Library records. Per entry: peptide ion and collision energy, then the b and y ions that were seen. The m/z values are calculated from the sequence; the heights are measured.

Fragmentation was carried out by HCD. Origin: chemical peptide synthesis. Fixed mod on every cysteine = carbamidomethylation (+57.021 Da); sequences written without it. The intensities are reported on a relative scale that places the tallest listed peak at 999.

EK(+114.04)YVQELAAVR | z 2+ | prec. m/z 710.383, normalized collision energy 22
<pre>
[175.1190, 270] y1
[274.1874, 140] y2
[345.2245, 320] y3
[372.1878, 420] b2
[416.2616, 350] y4
[529.3456, 260] y5
[535.2511, 230] b3
[634.3195, 150] b4
[645.8619, 140] y10(2+)
[658.3882, 420] y6
[762.3781, 70] b5
[786.4468, 829] y7
[885.5153, 559] y8
[891.4207, 50] b6
[1004.5048, 70] b7
[1048.5786, 999] y9
[1075.5419, 80] b8
[1146.5790, 40] b9
[1245.6473, 100] b10
</pre>

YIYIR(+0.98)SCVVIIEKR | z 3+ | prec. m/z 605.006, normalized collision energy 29
<pre>
[175.1190, 50] y1
[277.1547, 669] b2
[303.2139, 160] y2
[329.7159, 60] y5(2+)
[432.2565, 120] y3
[440.2180, 110] b3
[545.3406, 240] y4
[552.3157, 290] y9(2+)
[630.8583, 410] y10(2+)
[658.4246, 370] y5
[687.4003, 280] y11(2+)
[757.4930, 280] y6
[768.9319, 999] y12(2+)
[825.4740, 50] y13(2+)
[856.5615, 120] y7
[1016.5921, 100] y8
[1103.6241, 500] y9
[1260.7092, 50] y10
</pre>

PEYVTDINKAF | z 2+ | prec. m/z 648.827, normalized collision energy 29
<pre>
[166.0863, 120] y1
[227.1026, 999] b2
[237.1234, 100] y2
[365.2183, 140] y3
[390.1660, 629] b3
[454.2478, 20] y8(2+)
[479.2613, 150] y4
[489.2344, 230] b4
[566.2877, 170] b10(2+)
[590.2820, 50] b5
[592.3453, 40] y5
[705.3090, 260] b6
[707.3723, 100] y6
[808.4199, 290] y7
[818.3931, 80] b7
[907.4883, 140] y8
[932.4360, 80] b8
[1060.5310, 40] b9
[1070.5516, 240] y9
[1199.5942, 120] y10
</pre>

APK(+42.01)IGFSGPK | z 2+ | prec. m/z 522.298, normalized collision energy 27
<pre>
[169.0972, 50] b2
[244.1656, 20] y2
[301.1870, 20] y3
[339.2027, 220] b3
[388.2191, 20] y4
[438.2529, 90] y8(2+)
[452.2867, 60] b4
[486.7793, 999] y9(2+)
[535.2875, 20] y5
[592.3090, 240] y6
[705.3930, 220] y7
[800.4301, 10] b8
[875.4985, 130] y8
[972.5513, 10] y9
</pre>

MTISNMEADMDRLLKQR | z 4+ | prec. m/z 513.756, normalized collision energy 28
<pre>
[175.1190, 20] y1
[233.0954, 150] b2
[407.2745, 50] y6(2+)
[415.8959, 60] y10(3+)
[431.2725, 10] y3
[464.7880, 10] y7(2+)
[502.5903, 40] y12(3+)
[530.3082, 180] y8(2+)
[540.6046, 10] y13(3+)
[547.2545, 60] b5
[569.6153, 100] y14(3+)
[587.8217, 340] y9(2+)
[607.3099, 110] y15(3+)
[623.3403, 949] y10(2+)
[640.9925, 60] y16(3+)
[678.2949, 50] b6
[687.8616, 519] y11(2+)
[753.3818, 200] y12(2+)
[810.4033, 260] y13(2+)
[853.9193, 999] y14(2+)
</pre>

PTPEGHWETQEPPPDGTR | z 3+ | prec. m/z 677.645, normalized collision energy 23
<pre>
[199.1077, 340] b2
[321.6639, 60] y6(2+)
[333.1881, 50] y3
[370.1903, 709] y7(2+)
[467.7063, 50] b8(2+)
[518.2302, 20] b9(2+)
[545.2678, 50] y5
[582.2595, 100] b10(2+)
[619.2834, 50] b6
[642.3206, 170] y6
[646.7808, 549] b11(2+)
[695.3071, 120] b12(2+)
[706.8257, 20] y12(2+)
[739.3734, 639] y7
[803.8658, 20] y14(2+)
[849.8734, 10] b15(2+)
[868.4159, 100] y8
[916.9136, 999] y16(2+)
[934.4053, 30] b8
[967.4374, 60] y17(2+)
[1035.4530, 20] b9
[1097.5222, 10] y10
[1163.5116, 20] b10
[1292.5542, 190] b11
</pre>

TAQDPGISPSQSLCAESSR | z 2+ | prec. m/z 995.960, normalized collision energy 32
<pre>
[173.0921, 90] b2
[262.1510, 30] y2
[301.1506, 50] b3
[349.1830, 130] y3
[416.1776, 190] b4
[478.2256, 50] y4
[513.2303, 10] b5
[549.2627, 80] y5
[570.2518, 60] b6
[611.2800, 100] y11(2+)
[654.7961, 80] y12(2+)
[683.3359, 240] b7
[709.2933, 150] y6
[770.3679, 160] b8
[788.3752, 809] y15(2+)
[822.3774, 70] y7
[845.8887, 20] y16(2+)
[909.4095, 160] y8
[1037.4680, 50] y9
[1124.5001, 70] y10
[1221.5529, 979] y11
[1308.5848, 999] y12
[1421.6689, 70] y13
[1478.6904, 90] y14
[1575.7432, 420] y15
[1690.7701, 50] y16
</pre>

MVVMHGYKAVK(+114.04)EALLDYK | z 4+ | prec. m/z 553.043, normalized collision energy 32
<pre>
[147.1128, 310] y1
[231.1162, 240] b2
[310.1761, 999] y2
[330.1846, 50] b3
[425.2031, 180] y3
[538.2871, 190] y4
[583.6492, 460] y14(3+)
[596.8323, 40] y9(2+)
[627.3293, 200] y15(3+)
[651.3712, 200] y5
[660.3522, 380] y16(3+)
[693.3749, 340] y17(3+)
[722.4083, 260] y6
[777.9299, 110] y12(2+)
[779.8971, 90] b13(2+)
[806.4407, 310] y13(2+)
[836.4391, 90] b14(2+)
[851.4509, 180] y7
[874.9702, 270] y14(2+)
[940.4904, 140] y15(2+)
[1093.5887, 120] y8
[1192.6572, 70] y9
</pre>

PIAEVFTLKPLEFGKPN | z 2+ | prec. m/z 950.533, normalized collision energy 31
<pre>
[133.0608, 50] y1
[211.1441, 340] b2
[230.1135, 999] y2
[282.1812, 240] b3
[358.2085, 70] y3
[411.2238, 639] b4
[415.2299, 70] y4
[510.2922, 420] b5
[515.2900, 20] y9(2+)
[562.2984, 110] y5
[657.3607, 170] b6
[758.4083, 120] b7
[809.9456, 40] y14(2+)
[835.9794, 160] b15(2+)
[845.4642, 110] y15(2+)
[871.4924, 140] b8
[901.4778, 360] y8
[999.5873, 70] b9
[1029.5728, 200] y9
[1142.6569, 120] y10
[1243.7045, 170] y11
[1338.7667, 80] b12
[1390.7729, 220] y12
[1485.8352, 40] b13
[1489.8413, 90] y13
[1542.8567, 40] b14
[1670.9517, 170] b15
[1689.9210, 30] y15
</pre>

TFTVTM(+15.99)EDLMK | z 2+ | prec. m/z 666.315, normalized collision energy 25
<pre>
[147.1128, 130] y1
[249.1234, 490] b2
[278.1533, 70] y2
[350.1711, 190] b3
[391.2374, 40] y3
[442.1986, 80] y7(2+)
[449.2395, 30] b4
[506.2643, 50] y4
[542.2567, 160] y9(2+)
[615.7909, 40] y10(2+)
[635.3069, 90] y5
[782.3423, 150] y6
[883.3900, 789] y7
[982.4584, 350] y8
[1083.5061, 999] y9
</pre>

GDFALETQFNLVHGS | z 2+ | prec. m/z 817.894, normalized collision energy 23
<pre>
[173.0557, 10] b2
[300.1302, 539] y3
[320.1241, 579] b3
[391.1612, 999] b4
[399.1987, 260] y4
[501.7538, 20] y9(2+)
[504.2453, 699] b5
[512.2827, 280] y5
[566.2751, 20] y10(2+)
[622.8171, 120] y11(2+)
[626.3256, 390] y6
[633.2878, 500] b6
[658.3357, 80] y12(2+)
[731.8699, 120] y13(2+)
[734.3356, 200] b7
[736.8621, 50] b13(2+)
[765.3728, 20] b14(2+)
[773.3940, 579] y7
[862.3941, 140] b8
[901.4526, 320] y8
[1002.5003, 859] y9
[1009.4625, 100] b9
[1123.5055, 50] b10
[1131.5430, 859] y10
[1236.5895, 60] b11
[1244.6270, 380] y11
[1315.6641, 80] y12
[1335.6580, 40] b12
</pre>

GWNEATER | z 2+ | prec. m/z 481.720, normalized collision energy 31
<pre>
[175.1190, 120] y1
[244.1080, 430] b2
[304.1616, 50] y2
[358.1510, 50] b3
[405.2092, 170] y3
[476.2463, 380] y4
[487.1936, 20] b4
[605.2889, 280] y5
[719.3318, 999] y6
</pre>

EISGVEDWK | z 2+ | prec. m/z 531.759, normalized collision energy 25
<pre>
[147.1128, 80] y1
[243.1339, 250] b2
[330.1660, 20] b3
[333.1921, 320] y2
[338.6687, 50] y5(2+)
[367.1794, 20] y6(2+)
[410.6954, 589] y7(2+)
[448.2191, 160] y3
[467.2375, 30] y8(2+)
[486.2558, 10] b5
[577.2617, 769] y4
[676.3301, 160] y5
[733.3515, 360] y6
[820.3835, 999] y7
</pre>